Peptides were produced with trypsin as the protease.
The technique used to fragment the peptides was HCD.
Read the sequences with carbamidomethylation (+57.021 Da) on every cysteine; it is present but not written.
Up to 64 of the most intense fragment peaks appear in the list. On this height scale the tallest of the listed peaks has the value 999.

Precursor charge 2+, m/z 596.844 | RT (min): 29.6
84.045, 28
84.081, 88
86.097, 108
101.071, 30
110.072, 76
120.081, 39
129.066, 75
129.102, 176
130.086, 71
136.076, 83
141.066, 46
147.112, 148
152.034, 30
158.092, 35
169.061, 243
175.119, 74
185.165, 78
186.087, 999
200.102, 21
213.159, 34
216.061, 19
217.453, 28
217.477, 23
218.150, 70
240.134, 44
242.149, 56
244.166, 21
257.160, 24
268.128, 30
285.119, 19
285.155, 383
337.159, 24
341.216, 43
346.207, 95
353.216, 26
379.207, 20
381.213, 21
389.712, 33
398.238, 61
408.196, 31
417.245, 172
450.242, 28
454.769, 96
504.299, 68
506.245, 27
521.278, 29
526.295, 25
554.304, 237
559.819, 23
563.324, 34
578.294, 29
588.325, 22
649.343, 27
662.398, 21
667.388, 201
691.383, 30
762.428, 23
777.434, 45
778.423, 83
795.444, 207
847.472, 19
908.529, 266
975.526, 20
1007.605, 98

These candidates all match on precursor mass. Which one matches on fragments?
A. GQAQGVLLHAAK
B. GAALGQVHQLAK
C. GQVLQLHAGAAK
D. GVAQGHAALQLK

C
Tally of matched b and y ions: 6 for A, 5 for B, 17 for C and 1 for D.

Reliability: 99%
Ion assignments: 84.045 [imm(Q-NH3)], 84.081 [imm(K-NH3)], 86.097 [imm(L/I)], 101.071 [imm(Q)], 110.072 [imm(H)], 129.066 [int AG], 129.102 [y1-H2O], 130.086 [y1-NH3], 147.112 [y1], 158.092 [a2], 169.061 [b2-NH3], 185.165 [int VL-CO], 186.087 [b2], 200.102 [int AGA], 213.159 [int VL], 218.150 [y2], 242.149 [int LQ], 257.160 [a3], 268.128 [b3-NH3], 285.155 [b3], 337.159 [int HAGA], 341.216 [int QVL], 346.207 [y4], 379.207 [int QLH], 381.213 [b4-NH3], 389.712 [y8-NH3++], 398.238 [b4], 417.245 [y5], 450.242 [int QLHA], 454.769 [y9++], 504.299 [y10++], 526.295 [b5], 554.304 [y6], 559.819 [y11-NH3++], 588.325 [precursor-NH3++], 667.388 [y7], 778.423 [y8-NH3], 795.444 [y8], 847.472 [b8], 908.529 [y9], 975.526 [b10], 1007.605 [y10]